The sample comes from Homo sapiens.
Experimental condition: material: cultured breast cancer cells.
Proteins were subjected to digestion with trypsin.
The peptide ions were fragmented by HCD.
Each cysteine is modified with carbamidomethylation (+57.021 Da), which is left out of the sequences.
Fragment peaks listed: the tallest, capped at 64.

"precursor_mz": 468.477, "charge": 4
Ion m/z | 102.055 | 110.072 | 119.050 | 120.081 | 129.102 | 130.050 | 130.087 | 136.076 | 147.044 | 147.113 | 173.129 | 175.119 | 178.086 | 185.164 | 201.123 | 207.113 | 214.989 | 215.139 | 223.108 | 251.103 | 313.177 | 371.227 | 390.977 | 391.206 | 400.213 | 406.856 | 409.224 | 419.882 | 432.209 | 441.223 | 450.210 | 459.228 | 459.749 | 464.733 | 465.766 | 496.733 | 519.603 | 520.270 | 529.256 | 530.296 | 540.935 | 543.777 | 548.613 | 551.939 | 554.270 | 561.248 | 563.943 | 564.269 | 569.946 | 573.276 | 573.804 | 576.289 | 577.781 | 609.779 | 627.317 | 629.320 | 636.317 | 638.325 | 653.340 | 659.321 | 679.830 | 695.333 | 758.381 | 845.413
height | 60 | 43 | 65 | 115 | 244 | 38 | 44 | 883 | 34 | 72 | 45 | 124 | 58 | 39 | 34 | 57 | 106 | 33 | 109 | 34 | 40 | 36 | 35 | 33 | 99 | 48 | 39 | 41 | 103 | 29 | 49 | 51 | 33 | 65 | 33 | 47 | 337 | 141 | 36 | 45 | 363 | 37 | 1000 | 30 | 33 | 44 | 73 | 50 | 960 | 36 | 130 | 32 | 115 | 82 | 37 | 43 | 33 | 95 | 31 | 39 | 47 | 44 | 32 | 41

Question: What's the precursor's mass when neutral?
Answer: With 1.00728 as the proton mass, (m/z − 1.00728) × 4 = 1869.879 Da.

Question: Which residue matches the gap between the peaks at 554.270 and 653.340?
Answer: The difference is 99.070, which corresponds to valine (V), residue mass 99.068.

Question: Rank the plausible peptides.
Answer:
  YSFRVPEEERM[Oxidation]QQR, probability 99%

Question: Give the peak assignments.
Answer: 569.946 -> y13^3, 136.076 -> Y immonium, 540.935 -> y12^3, 175.119 -> y1, 120.081 -> F immonium, 577.781 -> y9-CH4SO^2, 223.108 -> a2, 432.209 -> y6^2, 400.213 -> y6-CH4SO^2, 609.779 -> y9^2, 464.733 -> y7-CH4SO^2, 102.055 -> E immonium, 406.856 -> y9^3, 496.733 -> y7^2, 561.248 -> y8^2, 845.413 -> y6-H2O, 659.321 -> y10^2, 627.317 -> y10-CH4SO^2, 529.256 -> y8-CH4SO^2, 251.103 -> b2, 554.270 -> b4, 636.317 -> b5-NH3, 391.206 -> int. SFR, 653.340 -> b5